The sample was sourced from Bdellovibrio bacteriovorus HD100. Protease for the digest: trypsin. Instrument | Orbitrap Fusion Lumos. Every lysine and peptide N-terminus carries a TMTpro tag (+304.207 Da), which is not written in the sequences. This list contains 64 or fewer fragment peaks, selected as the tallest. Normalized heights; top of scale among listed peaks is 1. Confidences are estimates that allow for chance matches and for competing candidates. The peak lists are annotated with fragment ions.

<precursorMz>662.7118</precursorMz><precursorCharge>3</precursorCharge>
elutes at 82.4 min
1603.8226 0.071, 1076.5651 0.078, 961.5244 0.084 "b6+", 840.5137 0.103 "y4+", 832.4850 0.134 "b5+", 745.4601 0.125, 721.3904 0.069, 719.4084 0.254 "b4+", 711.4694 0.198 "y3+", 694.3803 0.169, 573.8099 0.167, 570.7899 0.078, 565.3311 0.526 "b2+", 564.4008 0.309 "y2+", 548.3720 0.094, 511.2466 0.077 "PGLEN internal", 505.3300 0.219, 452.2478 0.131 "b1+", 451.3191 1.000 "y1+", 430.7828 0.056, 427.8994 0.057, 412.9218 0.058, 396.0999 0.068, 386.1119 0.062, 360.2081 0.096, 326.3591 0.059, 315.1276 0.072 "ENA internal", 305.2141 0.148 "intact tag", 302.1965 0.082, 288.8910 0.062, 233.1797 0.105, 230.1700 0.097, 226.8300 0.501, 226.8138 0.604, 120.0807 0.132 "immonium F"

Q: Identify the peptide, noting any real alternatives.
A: M(ox)IPGLENAEFLK (prob. 99%)

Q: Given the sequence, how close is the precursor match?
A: The m/z calculates to 662.7124, so the error is -0.9 ppm.

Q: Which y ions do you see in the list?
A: y1, y2, y3 and y4.